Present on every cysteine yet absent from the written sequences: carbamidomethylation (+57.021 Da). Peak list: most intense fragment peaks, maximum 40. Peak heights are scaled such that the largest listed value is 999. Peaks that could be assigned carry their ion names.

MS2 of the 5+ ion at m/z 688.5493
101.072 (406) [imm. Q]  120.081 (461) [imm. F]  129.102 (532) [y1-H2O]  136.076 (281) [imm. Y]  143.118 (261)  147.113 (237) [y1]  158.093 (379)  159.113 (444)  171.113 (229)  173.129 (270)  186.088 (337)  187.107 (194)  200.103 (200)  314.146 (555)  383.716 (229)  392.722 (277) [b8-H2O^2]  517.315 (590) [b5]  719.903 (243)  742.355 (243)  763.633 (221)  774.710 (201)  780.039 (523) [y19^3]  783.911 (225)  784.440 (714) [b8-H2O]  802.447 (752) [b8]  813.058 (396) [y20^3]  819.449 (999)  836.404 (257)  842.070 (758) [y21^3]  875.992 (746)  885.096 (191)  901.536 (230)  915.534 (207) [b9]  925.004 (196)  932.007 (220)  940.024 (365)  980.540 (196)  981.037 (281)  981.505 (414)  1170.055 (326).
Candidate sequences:
* KGIAFPTSISVNNCVCHFSPLKSDQDYILK - 0.60
Precursor neutral mass: 3437.710 Da

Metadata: The sample under study is from Homo sapiens. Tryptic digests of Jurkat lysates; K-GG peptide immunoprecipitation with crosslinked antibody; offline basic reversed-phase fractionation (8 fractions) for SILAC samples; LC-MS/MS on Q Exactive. Conditions of this sample: extract: K-GG peptide immunoprecipitation; treatment: none. Digestion protease: trypsin. Fragmentation by HCD.